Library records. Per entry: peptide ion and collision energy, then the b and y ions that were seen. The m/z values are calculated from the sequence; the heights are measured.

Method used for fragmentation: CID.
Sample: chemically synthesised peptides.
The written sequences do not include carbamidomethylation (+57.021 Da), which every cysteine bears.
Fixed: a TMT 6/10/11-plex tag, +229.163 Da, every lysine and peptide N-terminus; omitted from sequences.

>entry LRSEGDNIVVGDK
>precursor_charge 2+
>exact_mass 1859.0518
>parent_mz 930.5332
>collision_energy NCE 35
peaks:
pico 887.48 intens. 100 [b6], pico 973.59 intens. 73 [y7], pico 1484.79 intens. 69 [b12], pico 376.28 intens. 65 [y1], pico 742.90 intens. 25 [b12^2], pico 548.32 intens. 24 [y3],
pico 647.39 intens. 17 [y4], pico 715.43 intens. 17 [b4], pico 1312.74 intens. 16 [b10], pico 1145.64 intens. 15 [y9], pico 1213.67 intens. 14 [b9], pico 746.46 intens. 12 [y5],
pico 1001.52 intens. 6 [b7], pico 1114.61 intens. 6 [b8], pico 499.36 intens. 5 [b2], pico 859.55 intens. 5 [y6], pico 1361.71 intens. 5 [y11], pico 491.30 intens. 4 [y2],
pico 607.34 intens. 4 [b9^2], pico 759.41 intens. 4 [y12^2], pico 772.45 intens. 4 [b5], pico 1369.76 intens. 4 [b11], pico 444.24 intens. 3 [b6^2], pico 557.81 intens. 3 [b8^2],
pico 586.39 intens. 3 [b3], pico 656.87 intens. 3 [b10^2], pico 343.25 intens. 2 [b1], pico 501.26 intens. 2 [b7^2], pico 685.39 intens. 2 [b11^2], pico 1088.61 intens. 2 [y8],
pico 1274.68 intens. 2 [y10]

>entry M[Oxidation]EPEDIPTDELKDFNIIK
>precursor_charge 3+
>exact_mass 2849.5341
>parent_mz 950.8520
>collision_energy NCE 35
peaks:
pico 1002.59 intens. 100 [y13^2], pico 1173.15 intens. 85 [y16^2], pico 789.49 intens. 79 [y9^2], pico 847.37 intens. 65 [b5], pico 863.56 intens. 40 [y5], pico 994.50 intens. 40 [b13^2],
pico 724.97 intens. 23 [y8^2], pico 376.28 intens. 22 [y1], pico 897.52 intens. 19 [y11^2], pico 1181.60 intens. 19 [b16^2], pico 1238.14 intens. 19 [b17^2], pico 1273.58 intens. 16 [b9],
pico 489.36 intens. 15 [y2], pico 668.42 intens. 14 [y7^2], pico 978.58 intens. 14 [y6], pico 506.25 intens. 13 [b2], pico 1060.11 intens. 11 [y14^2], pico 1068.03 intens. 11 [b14^2],
pico 716.49 intens. 10 [y4], pico 732.34 intens. 10 [b4], pico 936.99 intens. 10 [b12^2], pico 1125.06 intens. 10 [b15^2], pico 377.21 intens. 8 [b1], pico 602.44 intens. 8 [y3],
pico 960.45 intens. 8 [b6], pico 1237.68 intens. 7 [y17^2], pico 1402.62 intens. 7 [b10], pico 1515.71 intens. 6 [b11], pico 358.75 intens. 4 [y4^2], pico 603.30 intens. 3 [b3],
pico 1335.84 intens. 3 [y7], pico 1577.97 intens. 3 [y9], pico 1158.56 intens. 1 [b8], pico 1891.09 intens. 1 [y12]

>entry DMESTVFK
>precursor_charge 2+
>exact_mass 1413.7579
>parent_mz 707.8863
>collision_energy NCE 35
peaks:
pico 605.28 intens. 100 [b3], pico 810.49 intens. 100 [y5], pico 523.34 intens. 97 [y2], pico 692.31 intens. 92 [b4], pico 376.28 intens. 84 [y1], pico 345.20 intens. 68 [b1],
pico 892.43 intens. 65 [b6], pico 622.41 intens. 57 [y3], pico 1070.58 intens. 57 [y7], pico 793.36 intens. 51 [b5], pico 1039.50 intens. 51 [b7], pico 723.46 intens. 41 [y4],
pico 939.53 intens. 35 [y6], pico 476.24 intens. 32 [b2]

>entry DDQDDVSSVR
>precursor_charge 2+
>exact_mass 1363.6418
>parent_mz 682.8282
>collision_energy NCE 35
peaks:
pico 547.32 intens. 100 [y5], pico 818.34 intens. 95 [b5], pico 460.22 intens. 49 [b2], pico 662.35 intens. 46 [y6], pico 703.31 intens. 44 [b4], pico 905.43 intens. 30 [y8],
pico 345.20 intens. 15 [b1], pico 1020.46 intens. 12 [y9], pico 917.40 intens. 10 [b6], pico 1004.44 intens. 6 [b7], pico 1190.54 intens. 6 [b9], pico 448.25 intens. 5 [y4],
pico 588.28 intens. 5 [b3], pico 1091.47 intens. 5 [b8], pico 777.37 intens. 3 [y7], pico 274.19 intens. 2 [y2], pico 361.22 intens. 2 [y3]

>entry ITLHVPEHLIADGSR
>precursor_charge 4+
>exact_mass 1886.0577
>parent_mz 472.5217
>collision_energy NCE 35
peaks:
pico 547.78 intens. 100 [y10^2], pico 347.73 intens. 79 [b4^2], pico 505.24 intens. 69 [y5], pico 423.92 intens. 66 [b9^3], pico 578.84 intens. 65 [b8^2], pico 635.38 intens. 47 [b9^2],
pico 386.23 intens. 44 [b8^3], pico 461.62 intens. 41 [b10^3], pico 618.32 intens. 39 [y6], pico 444.30 intens. 36 [b2], pico 397.26 intens. 31 [b5^2], pico 597.32 intens. 31 [y11^2],
pico 434.20 intens. 28 [y4], pico 557.39 intens. 25 [b3], pico 319.17 intens. 18 [y3], pico 523.64 intens. 18 [b12^3], pico 398.55 intens. 16 [y11^3], pico 485.30 intens. 9 [b11^3],
pico 510.31 intens. 9 [b7^2], pico 542.65 intens. 9 [b13^3], pico 694.44 intens. 9 [b4], pico 445.79 intens. 8 [b6^2], pico 793.51 intens. 8 [b5], pico 343.25 intens. 7 [b1],
pico 366.21 intens. 5 [y7^2], pico 309.66 intens. 4 [y6^2], pico 731.40 intens. 4 [y7], pico 571.66 intens. 3 [b14^3], pico 691.92 intens. 3 [b10^2], pico 175.12 intens. 2 [y1],
pico 365.52 intens. 2 [y10^3], pico 499.26 intens. 2 [y9^2], pico 481.93 intens. 1 [y13^3], pico 515.61 intens. 1 [y14^3], pico 665.85 intens. 1 [y12^2], pico 868.46 intens. 1 [y8]